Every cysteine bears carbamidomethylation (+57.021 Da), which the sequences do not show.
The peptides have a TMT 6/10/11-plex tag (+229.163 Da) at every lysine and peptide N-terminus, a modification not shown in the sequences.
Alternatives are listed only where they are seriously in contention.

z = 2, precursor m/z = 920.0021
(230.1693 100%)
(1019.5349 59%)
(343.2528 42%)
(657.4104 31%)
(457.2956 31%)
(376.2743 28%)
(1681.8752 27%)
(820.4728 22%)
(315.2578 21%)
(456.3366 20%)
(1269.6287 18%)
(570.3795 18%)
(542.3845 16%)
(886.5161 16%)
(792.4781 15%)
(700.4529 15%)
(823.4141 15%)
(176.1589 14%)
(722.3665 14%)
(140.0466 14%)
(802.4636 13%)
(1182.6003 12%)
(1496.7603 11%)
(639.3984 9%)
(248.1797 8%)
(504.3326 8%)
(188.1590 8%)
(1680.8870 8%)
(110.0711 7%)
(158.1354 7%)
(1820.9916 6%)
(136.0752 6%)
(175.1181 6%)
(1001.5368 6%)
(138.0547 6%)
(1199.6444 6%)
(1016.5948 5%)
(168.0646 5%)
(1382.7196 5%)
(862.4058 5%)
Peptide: LNISYPVTGCQ[+0.9840]K
Est. probability: 60%
Runners-up: other (40%)
Annotation:
230.1693	tag ion
1019.5349	y7
343.2528	b1
657.4104	b4
457.2956	b2
376.2743	y1
820.4728	b5
315.2578	a1
1269.6287	y9
570.3795	b3
542.3845	a3
792.4781	a5
823.4141	y5
722.3665	y4
802.4636	b5-H2O
1182.6003	y8
1496.7603	y11
639.3984	b4-H2O
136.0752	immonium Y
1016.5948	b7
1382.7196	y10

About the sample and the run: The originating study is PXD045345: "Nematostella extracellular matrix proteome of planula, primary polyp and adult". Organism: Nematostella vectensis. The sample: material: decellularized mesoglea (extracellular matrix). Digestion of the proteins employed trypsin. Recorded on Q Exactive.